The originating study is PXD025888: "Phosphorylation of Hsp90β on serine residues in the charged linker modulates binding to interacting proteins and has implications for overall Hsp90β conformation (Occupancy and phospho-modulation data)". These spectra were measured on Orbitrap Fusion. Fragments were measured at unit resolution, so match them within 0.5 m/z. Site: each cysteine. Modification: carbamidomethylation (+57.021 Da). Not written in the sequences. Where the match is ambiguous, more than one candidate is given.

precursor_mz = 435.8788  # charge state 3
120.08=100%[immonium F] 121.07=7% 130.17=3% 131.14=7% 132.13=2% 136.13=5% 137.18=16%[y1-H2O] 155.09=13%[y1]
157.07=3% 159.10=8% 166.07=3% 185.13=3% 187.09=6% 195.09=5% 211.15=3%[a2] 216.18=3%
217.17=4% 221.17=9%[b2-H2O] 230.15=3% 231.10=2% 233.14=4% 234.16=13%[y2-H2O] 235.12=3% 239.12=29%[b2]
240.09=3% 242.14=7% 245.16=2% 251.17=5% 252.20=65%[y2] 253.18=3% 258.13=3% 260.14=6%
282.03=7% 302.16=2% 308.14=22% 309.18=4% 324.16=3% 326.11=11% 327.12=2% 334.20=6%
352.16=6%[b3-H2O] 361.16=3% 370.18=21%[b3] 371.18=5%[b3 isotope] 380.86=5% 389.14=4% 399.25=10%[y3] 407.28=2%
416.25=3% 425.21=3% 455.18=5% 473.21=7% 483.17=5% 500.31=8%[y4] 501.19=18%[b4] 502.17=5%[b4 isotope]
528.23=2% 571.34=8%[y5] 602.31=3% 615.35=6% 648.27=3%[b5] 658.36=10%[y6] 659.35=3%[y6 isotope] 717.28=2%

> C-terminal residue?
Lysine, i.e. K.

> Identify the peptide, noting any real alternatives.
HTMMFSATFPK[Label:13C(6)15N(2)] (99%)